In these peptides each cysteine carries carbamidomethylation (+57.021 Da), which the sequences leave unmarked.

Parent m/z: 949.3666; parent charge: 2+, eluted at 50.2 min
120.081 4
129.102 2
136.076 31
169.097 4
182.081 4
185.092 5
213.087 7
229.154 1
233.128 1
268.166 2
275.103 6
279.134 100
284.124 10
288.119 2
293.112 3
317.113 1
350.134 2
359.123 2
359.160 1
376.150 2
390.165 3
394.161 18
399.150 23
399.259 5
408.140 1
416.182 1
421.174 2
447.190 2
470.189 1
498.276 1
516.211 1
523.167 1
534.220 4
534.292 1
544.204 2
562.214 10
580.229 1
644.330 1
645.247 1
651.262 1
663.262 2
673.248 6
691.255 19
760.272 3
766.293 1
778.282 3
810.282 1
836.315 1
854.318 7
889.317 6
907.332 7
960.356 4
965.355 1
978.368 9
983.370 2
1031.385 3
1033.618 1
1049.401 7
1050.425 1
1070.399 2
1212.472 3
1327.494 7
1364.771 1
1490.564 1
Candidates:
- [+42.0106]-SYPADDYESEAAYDPY (99%)
Modifications: acetylation on the N-terminus
Chemical formula: C85H108N16O34
Error: -1.4 ppm
Backbone bonds with an ion: 9 of 15
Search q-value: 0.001
From protein: Eukaryotic translation initiation factor 3 subunit L (EIF3L, Q9Y262)
Residues: 2-17
Neutral mass: 1896.719 Da
Order not fixed by the main ion series: S1-Y2, A4-D6, E10-Y13
Identified fragments:
182.08 → y1
279.13 → y2
394.16 → y3
293.11 → b2
390.17 → b3
691.26 → b6
854.32 → b7
983.37 → b8
1070.40 → b9
376.15 → y3-H2O
1490.56 → y13-H2O
275.10 → b2-H2O
673.25 → b6-H2O
836.32 → b7-H2O
965.36 → b8-H2O
663.26 → a6
169.10 → int. PA
185.09 → int. DP-CO
213.09 → int. DP
284.12 → int. PAD
288.12 → int. SEA
350.13 → int. AYD
399.15 → int. PADD
408.14 → int. DYE
421.17 → int. AAYD
447.19 → int. YPAD
523.17 → int. DDYE
562.21 → int. PADDY
136.08 → imm. Y

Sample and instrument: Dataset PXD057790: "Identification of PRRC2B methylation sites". The material is from Homo sapiens. enzyme=chymotrypsin. The peptide ions were fragmented by HCD; the mass spectrometer was Q Exactive.